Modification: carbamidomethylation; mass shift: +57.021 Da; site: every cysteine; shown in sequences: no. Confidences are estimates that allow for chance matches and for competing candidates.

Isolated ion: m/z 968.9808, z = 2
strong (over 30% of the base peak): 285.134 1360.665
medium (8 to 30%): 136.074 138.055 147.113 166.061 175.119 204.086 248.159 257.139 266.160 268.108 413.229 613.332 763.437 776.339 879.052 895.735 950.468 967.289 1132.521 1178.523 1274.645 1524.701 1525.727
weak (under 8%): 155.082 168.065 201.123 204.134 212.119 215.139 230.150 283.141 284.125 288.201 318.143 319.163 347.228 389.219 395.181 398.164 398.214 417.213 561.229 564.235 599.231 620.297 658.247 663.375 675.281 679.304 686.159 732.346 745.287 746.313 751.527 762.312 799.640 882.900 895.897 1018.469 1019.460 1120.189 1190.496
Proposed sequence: FHKPGENYNSPGYVVTK
How sure: 90%
Formula: C89H129N23O26
Calculated monoisotopic mass: 1935.9479 Da
Intensity explained: 35%
Bond coverage: 6 of 16
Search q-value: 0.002
Measured neutral mass: 1935.947 Da
Residues whose order the peaks leave open: F1-H2, P4-S10, P11-V14
Annotation: 147.11 [y1 +K], 248.16 [y2 +T], 347.23 [y3 +V], 763.44 [y7], 285.13 [b2 +FH], 413.23 [b3 +K], 230.15 [y2-H2O], 257.14 [a2], 284.13 [internal-PGE], 318.14 [internal-PGY], 398.16 [internal-PGEN], 417.21 [internal-PGYV], 561.23 [internal-PGENY], 136.07 [immonium Y]

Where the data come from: Species sampled: Schistosoma mansoni. enzyme=trypsin.